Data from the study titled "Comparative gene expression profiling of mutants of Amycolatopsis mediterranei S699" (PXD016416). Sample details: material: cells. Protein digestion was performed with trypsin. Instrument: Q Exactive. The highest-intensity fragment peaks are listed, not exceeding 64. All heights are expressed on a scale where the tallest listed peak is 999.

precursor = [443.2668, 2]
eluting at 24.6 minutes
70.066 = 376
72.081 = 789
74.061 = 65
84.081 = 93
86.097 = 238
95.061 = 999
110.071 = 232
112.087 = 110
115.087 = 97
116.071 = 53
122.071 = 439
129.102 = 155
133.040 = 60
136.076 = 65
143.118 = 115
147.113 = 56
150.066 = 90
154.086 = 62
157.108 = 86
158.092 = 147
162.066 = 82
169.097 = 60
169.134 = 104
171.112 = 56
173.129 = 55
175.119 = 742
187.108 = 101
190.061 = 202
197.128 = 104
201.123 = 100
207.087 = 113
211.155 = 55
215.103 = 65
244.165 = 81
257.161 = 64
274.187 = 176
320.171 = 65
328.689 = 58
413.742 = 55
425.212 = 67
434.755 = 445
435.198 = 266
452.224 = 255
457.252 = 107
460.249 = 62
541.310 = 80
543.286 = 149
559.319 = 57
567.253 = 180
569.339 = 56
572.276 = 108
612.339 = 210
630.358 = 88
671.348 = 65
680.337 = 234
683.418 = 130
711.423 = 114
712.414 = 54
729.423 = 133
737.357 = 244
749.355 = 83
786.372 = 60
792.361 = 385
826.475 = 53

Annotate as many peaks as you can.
[(175.119, "y1 +R"), (274.187, "y2 +V"), (559.319, "y5 +DVA"), (630.358, "y6 +A"), (729.423, "y7 +V"), (541.310, "b5"), (612.339, "b6 +A"), (711.423, "b7 +V"), (157.108, "y1-H2O"), (158.092, "y1-NH3"), (257.161, "y2-NH3"), (425.212, "b4-NH3"), (683.418, "a7"), (434.755, "precursor-NH3^2"), (72.081, "immonium V"), (112.087, "immonium R-NH3")]

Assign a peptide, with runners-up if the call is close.
RVADVAVR (prob. 98%)
Apparently also in the isolation window: VDVDANPR [z=2] - b2 215.103, y4 457.252, y5 572.276, y6 671.348, y7 786.372